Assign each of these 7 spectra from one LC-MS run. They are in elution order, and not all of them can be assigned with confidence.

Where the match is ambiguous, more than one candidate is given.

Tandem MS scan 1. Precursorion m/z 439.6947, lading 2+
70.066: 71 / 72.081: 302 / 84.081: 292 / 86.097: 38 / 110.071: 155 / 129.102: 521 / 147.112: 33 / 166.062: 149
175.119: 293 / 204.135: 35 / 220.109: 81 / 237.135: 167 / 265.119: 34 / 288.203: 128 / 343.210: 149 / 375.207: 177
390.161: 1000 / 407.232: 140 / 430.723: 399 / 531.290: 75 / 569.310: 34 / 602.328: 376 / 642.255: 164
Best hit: VHDC[Carbamidomethyl]YGK (prob. 0.95)
Elemental formula: C37H55N11O12S
Precursor error: -0.4 ppm
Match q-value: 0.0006
Protein: CTP synthase (pyrG, Q88MG1)
What each peak is: imm V = 72.081, imm K-NH3 = 84.081, imm H = 110.071, y1-H2O = 129.102, y1 = 147.112, y2 = 204.135, b2 = 237.135, y6 2+ = 390.161, y5 = 642.255

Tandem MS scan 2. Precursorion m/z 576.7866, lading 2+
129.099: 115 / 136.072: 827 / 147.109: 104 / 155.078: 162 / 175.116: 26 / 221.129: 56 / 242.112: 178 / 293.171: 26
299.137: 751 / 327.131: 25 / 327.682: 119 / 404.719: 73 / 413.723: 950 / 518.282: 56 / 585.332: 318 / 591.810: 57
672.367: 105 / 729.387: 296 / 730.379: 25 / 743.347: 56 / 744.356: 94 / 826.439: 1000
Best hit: YYPGSPELAR (prob. 0.99)
Elemental formula: C53H77N13O16
Precursor error: -2.1 ppm
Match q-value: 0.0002
Protein: Ribosomal RNA large subunit methyltransferase J (rlmJ, Q88D82)
What each peak is: y1 = 175.116, internal PGS = 242.112, y5 2+ = 293.171, a2 = 299.137, b2 = 327.131, y6-H2O 2+ = 327.682, y8-H2O 2+ = 404.719, y8 2+ = 413.723, y5 = 585.332, y6 = 672.367, y7 = 729.387, y8 = 826.439

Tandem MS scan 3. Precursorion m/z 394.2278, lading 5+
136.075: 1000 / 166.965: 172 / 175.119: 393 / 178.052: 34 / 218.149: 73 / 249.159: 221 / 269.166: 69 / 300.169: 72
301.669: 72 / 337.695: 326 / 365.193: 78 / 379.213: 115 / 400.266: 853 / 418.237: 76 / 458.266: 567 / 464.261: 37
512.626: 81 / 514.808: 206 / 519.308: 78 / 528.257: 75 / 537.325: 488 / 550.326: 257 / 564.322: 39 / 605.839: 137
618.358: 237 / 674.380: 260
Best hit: IYGVHAVQALLQHHPKR (prob. 0.99)
Elemental formula: C90H143N29O21
Precursor error: +0.7 ppm
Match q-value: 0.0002
Protein: 23S rRNA (guanosine-2'-O-)-methyltransferase RlmB (rlmB, Q88DE7)
What each peak is: imm Y = 136.075, y1 = 175.119, a2 = 249.159, y4 2+ = 269.166, y5 2+ = 337.695, internal GVHA = 365.193, y3 = 400.266, y7 2+ = 458.266, y8 2+ = 514.808, y4 = 537.325, y9 2+ = 550.326, y15 3+ = 564.322, y10-NH3 2+ = 605.839, y5 = 674.380

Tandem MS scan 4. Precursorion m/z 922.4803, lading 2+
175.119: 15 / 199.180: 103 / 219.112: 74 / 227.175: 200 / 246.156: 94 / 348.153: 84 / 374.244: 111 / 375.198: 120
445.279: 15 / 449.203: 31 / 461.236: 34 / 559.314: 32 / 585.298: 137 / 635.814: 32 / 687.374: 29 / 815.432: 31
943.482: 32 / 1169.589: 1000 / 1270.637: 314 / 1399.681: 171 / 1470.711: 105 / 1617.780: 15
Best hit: LLFAETPEQQQAIEAR (prob. 0.99)
Elemental formula: C81H130N22O27
Precursor error: -0.8 ppm
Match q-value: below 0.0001
Protein: Iron-chelator utilization protein (PP_1056, Q88NZ7)
What each peak is: y1 = 175.119, a2 = 199.180, internal FA = 219.112, b2 = 227.175, y2 = 246.156, internal FAE = 348.153, b3 = 374.244, y3 = 375.198, b4 = 445.279, internal FAET = 449.203, internal LFAE = 461.236, y5 = 559.314, y10 2+ = 585.298, y11 2+ = 635.814, y6 = 687.374, y7 = 815.432, y8 = 943.482, y10 = 1169.589, y11 = 1270.637, y12 = 1399.681, y13 = 1470.711, y14 = 1617.780

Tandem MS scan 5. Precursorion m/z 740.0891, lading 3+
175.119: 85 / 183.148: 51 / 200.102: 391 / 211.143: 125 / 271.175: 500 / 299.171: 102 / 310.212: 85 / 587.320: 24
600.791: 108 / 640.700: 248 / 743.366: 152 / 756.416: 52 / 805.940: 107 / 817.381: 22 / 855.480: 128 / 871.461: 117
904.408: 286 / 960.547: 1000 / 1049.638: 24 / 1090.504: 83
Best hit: AAGVPLVVAVNKIDKPGADLDR (prob. 0.45); alternatively AAGVPLVVAVNKIDKPGADIDR (prob. 0.45)
These differ only by I and L, which have the same mass.
What each peak is (best match): y1 = 175.119, internal PL-CO = 183.148, b3 = 200.102, internal PL = 211.143, a4 = 271.175, b4 = 299.171, internal VPL = 310.212, y7 = 743.366, y14 2+ = 756.416, y15 2+ = 805.940, y16 2+ = 855.480, y8 = 871.461, y18 2+ = 960.547

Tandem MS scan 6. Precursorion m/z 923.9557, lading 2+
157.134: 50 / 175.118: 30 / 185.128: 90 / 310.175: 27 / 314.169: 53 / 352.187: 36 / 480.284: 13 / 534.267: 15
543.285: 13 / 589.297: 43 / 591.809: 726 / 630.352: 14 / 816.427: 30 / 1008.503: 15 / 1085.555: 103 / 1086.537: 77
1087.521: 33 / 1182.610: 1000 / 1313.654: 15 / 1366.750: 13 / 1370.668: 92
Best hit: ALEYGMPPTAGEGIGIDR (prob. 0.99)
Elemental formula: C80H127N21O27S
Precursor error: +2.0 ppm
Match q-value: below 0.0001
Protein: Lysine--tRNA ligase (lysS, Q88MS3)
What each peak is: a2 = 157.134, y1 = 175.118, b2 = 185.128, b3 = 314.169, y11 2+ = 543.285, y12 2+ = 591.809, y6 = 630.352, y8 = 816.427, y11 = 1085.555, y12 = 1182.610, y13 = 1313.654, y14 = 1370.668

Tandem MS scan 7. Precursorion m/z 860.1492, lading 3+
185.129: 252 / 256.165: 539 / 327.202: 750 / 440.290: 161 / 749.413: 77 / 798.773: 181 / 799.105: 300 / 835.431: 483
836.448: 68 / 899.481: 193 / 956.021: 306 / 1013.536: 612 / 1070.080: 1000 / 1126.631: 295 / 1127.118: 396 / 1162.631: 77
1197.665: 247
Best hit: ALAAIIDLKGDNEDQNVGIALLRR (prob. 0.90)
Elemental formula: C111H192N34O36
Precursor error: +0.7 ppm
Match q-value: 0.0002
Protein: Chaperonin GroEL (groEL, Q88N55)
What each peak is: b2 = 185.129, b3 = 256.165, b4 = 327.202, b5 = 440.290, y13 2+ = 749.413, y22 3+ = 798.773, y22 3+ 13C = 799.105, y15 2+ = 835.431, y16 2+ = 899.481, y17 2+ = 956.021, y18 2+ = 1013.536, y19 2+ = 1070.080, y20 2+ = 1126.631, y22 2+ = 1197.665

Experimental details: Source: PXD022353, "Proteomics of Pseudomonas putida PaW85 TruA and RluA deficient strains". The sample was obtained from Pseudomonas putida KT2440. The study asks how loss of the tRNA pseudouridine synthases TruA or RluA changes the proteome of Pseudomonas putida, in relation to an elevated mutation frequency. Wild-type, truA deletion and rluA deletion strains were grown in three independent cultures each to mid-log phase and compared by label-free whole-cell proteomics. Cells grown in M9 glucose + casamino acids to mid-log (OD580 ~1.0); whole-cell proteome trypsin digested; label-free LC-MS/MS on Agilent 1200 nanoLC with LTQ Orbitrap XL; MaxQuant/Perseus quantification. Cleaved with trypsin. The instrument used was LTQ Orbitrap XL.